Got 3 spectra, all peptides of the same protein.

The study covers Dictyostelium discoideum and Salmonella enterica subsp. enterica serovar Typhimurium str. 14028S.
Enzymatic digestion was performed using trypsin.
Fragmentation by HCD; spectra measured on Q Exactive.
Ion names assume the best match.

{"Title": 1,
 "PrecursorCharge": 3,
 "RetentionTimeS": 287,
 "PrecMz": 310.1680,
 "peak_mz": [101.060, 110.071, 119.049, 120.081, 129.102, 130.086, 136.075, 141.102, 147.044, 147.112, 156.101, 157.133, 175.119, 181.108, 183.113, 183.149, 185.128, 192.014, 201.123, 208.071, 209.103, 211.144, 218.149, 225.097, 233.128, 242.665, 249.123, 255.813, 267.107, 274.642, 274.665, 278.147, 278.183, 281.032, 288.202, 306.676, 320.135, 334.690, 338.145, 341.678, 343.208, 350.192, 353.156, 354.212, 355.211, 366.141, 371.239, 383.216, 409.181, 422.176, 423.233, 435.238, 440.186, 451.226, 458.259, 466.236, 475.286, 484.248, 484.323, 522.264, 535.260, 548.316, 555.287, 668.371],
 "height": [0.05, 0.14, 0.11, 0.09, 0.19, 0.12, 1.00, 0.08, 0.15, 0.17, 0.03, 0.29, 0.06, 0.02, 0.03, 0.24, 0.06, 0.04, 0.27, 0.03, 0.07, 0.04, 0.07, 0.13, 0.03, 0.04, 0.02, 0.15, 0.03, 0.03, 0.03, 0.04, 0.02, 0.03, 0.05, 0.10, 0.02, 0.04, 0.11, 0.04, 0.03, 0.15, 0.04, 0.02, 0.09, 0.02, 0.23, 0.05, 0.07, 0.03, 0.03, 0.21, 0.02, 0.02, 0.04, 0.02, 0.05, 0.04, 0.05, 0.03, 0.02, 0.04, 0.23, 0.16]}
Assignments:
| m/z | ion |
|---|---|
| 147.112 | y1 +K |
| 218.149 | y2 +A |
| 355.211 | y3 +H |
| 484.248 | y4 +E |
| 555.287 | y5 +A |
| 278.147 | y5++ |
| 668.371 | y6 +L |
| 334.690 | y6++ |
| 383.216 | y7++ +P |
| 255.813 | y7+++ |
| 129.102 | y1-H2O |
| 130.086 | y1-NH3 |
| 201.123 | y2-NH3 |
| 466.236 | y4-H2O |
| 233.128 | a2 |
| 157.133 | internal LA-CO |
| 181.108 | internal HA-CO |
| 183.149 | internal PL-CO |
| 185.128 | internal LA |
| 209.103 | internal HA |
| 211.144 | internal PL |
| 267.107 | internal EH |
| 320.135 | internal AEH-H2O |
| 338.145 | internal AEH |
| 409.181 | internal AEHA |
| 451.226 | internal LAEH |
| 110.071 | H immonium |
| 136.075 | Y immonium |
Top hit: YPLAEHAK (very strong, 99%)

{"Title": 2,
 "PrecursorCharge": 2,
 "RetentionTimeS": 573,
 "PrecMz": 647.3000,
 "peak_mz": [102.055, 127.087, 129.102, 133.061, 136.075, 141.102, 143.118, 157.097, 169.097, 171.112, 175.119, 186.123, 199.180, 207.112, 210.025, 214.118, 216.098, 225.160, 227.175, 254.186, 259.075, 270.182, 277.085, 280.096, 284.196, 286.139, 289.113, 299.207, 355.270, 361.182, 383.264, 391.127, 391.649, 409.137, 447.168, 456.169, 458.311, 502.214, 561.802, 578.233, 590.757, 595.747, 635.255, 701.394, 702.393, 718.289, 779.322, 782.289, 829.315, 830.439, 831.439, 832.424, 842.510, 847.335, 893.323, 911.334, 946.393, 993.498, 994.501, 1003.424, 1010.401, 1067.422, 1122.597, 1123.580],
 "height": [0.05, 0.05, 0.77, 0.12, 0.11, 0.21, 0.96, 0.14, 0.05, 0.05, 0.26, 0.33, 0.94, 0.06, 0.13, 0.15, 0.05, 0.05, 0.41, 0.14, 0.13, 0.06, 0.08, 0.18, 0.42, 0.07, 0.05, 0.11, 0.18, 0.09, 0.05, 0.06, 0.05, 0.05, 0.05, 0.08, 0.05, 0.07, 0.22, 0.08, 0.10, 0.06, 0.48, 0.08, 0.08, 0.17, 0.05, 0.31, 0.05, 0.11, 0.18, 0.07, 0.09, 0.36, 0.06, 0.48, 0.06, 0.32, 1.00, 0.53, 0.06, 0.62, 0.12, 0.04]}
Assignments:
| m/z | ion |
|---|---|
| 175.119 | y1 +R |
| 361.182 | y3 +GE |
| 578.233 | y5 +GC[+57.0215] |
| 635.255 | y6 +G |
| 782.289 | y7 +M[+15.9949] |
| 391.649 | y7++ |
| 911.334 | y8 +E |
| 456.169 | y8++ |
| 1010.401 | y9 +V |
| 1067.422 | y10 +G |
| 590.757 | y11++ +L |
| 227.175 | b2 +LL |
| 284.196 | b3 +G |
| 383.264 | b4 +V |
| 718.289 | y7-CH4SO |
| 847.335 | y8-CH4SO |
| 893.323 | y8-H2O |
| 447.168 | y8-H2O++ |
| 1003.424 | y10-CH4SO |
| 199.180 | a2 |
| 355.270 | a4 |
| 270.182 | internal LGV |
| 286.139 | internal GVE |
| 391.127 | internal EM[+15.9949]GG |
| 102.055 | E immonium |
Top hit: LLGVEM[+15.9949]GGC[+57.0215]GER (very strong, 99%)

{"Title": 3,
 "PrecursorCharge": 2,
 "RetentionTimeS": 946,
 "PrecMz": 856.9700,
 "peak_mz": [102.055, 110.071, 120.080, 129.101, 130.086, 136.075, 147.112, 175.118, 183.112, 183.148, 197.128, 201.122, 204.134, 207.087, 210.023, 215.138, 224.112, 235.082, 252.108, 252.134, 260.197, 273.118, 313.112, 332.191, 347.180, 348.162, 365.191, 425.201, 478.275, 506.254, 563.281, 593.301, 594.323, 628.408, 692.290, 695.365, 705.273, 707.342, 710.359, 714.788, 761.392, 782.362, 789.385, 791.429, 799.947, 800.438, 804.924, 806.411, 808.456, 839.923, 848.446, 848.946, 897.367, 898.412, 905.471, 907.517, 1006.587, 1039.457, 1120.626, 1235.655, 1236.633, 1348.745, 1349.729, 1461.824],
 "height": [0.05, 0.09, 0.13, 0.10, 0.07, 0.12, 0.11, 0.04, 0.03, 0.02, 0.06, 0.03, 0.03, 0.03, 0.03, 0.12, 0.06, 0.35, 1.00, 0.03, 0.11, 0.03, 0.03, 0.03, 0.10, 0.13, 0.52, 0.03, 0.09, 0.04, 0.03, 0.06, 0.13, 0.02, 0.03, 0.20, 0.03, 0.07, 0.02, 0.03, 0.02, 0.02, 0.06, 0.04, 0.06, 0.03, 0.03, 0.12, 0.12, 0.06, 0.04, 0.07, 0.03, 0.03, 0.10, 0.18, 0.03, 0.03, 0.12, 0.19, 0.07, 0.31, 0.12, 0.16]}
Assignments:
| m/z | ion |
|---|---|
| 147.112 | y1 +K |
| 260.197 | y2 +L |
| 594.323 | y5 +GNY |
| 695.365 | y6 +T |
| 808.456 | y7 +I |
| 907.517 | y8 +V |
| 1006.587 | y9 +V |
| 1120.626 | y10 +N |
| 1235.655 | y11 +D |
| 1348.745 | y12 +L |
| 1461.824 | y13 +L |
| 799.947 | y14++ +H |
| 252.108 | b2 +NH |
| 365.191 | b3 +L |
| 478.275 | b4 +L |
| 593.301 | b5 +D |
| 707.342 | b6 +N |
| 806.411 | b7 +V |
| 905.471 | b8 +V |
| 129.101 | y1-H2O |
| 130.086 | y1-NH3 |
| 791.429 | y7-NH3 |
| 235.082 | b2-NH3 |
| 347.180 | b3-H2O |
| 348.162 | b3-NH3 |
| 789.385 | b7-NH3 |
| 224.112 | a2 |
| 848.446 | precursor-NH3++ |
| 197.128 | internal IT-H2O |
| 215.138 | internal IT |
| 273.118 | internal TGN |
| 110.071 | H immonium |
| 136.075 | Y immonium |
| 848.946 | precursor-NH3++ 13C |
Top hit: NHLLDNVVITGNYLK (very strong, 99%)

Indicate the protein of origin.
4-aminobutyrate aminotransferase (gabT, Q55FI1, Dictyostelium discoideum).

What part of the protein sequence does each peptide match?
YPLAEHAK (249-256), NHLLDNVVITGNYLK (395-409), LLGVEMGGCGER (452-463).

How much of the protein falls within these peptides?
Out of 495 residues, 35; that is 7%.